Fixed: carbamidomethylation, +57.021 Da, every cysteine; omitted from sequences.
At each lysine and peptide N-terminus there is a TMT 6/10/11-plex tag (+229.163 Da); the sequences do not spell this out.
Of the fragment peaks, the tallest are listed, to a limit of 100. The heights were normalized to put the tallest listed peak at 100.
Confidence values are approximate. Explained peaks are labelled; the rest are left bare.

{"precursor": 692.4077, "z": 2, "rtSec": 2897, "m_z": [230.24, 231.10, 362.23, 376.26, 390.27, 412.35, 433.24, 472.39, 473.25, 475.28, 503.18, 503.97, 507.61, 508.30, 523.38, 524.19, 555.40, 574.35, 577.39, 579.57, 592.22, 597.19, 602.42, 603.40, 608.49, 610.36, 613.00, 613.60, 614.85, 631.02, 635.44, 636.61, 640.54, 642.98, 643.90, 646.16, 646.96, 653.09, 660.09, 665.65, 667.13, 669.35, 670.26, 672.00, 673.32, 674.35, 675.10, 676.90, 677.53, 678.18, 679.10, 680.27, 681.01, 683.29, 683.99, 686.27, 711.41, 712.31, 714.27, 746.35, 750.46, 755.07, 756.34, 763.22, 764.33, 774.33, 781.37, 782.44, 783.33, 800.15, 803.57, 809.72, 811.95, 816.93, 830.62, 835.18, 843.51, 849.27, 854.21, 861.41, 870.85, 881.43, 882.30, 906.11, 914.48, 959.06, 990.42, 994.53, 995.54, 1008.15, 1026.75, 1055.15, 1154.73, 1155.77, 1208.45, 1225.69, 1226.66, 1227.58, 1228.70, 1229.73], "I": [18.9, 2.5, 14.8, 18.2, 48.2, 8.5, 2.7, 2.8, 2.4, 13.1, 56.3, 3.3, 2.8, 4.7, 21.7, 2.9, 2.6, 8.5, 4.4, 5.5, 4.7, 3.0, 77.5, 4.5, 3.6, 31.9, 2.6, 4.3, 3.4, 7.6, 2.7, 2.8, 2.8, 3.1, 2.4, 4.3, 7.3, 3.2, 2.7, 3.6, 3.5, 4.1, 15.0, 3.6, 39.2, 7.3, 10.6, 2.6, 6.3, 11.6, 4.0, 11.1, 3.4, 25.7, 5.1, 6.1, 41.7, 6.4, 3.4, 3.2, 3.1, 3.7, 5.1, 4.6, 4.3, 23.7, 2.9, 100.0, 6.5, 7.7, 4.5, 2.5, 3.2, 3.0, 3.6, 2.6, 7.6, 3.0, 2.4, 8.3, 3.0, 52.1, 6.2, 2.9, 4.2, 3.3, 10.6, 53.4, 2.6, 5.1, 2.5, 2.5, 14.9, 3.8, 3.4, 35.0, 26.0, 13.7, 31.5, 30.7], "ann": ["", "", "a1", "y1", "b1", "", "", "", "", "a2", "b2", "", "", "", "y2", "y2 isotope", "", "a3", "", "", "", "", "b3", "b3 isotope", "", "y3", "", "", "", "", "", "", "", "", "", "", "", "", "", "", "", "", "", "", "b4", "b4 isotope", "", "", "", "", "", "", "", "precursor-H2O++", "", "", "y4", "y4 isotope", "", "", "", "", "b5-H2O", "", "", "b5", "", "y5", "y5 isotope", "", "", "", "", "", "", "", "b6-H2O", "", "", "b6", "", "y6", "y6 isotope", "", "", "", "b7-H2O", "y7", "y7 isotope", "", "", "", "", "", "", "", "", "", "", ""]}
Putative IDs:
- CLVATSFK	99%
Protein match: Phospholipid-transporting ATPase ABCA3 (Abca3, Q8R420) | Residues: 1023-1030 | Order not shown by the fragments: none

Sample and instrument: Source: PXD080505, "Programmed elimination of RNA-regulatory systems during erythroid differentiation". Species in the dataset: Homo sapiens and Mus musculus. Experimental condition: material: sorted blood reticulocytes; method: TMT multiplexed, SPS-MS3 with FAIMS; fraction: BPRP fraction 06. Proteolysis was carried out with trypsin. Peptides were fragmented with CID. Fragment masses are of low resolution, good to about 0.5 m/z.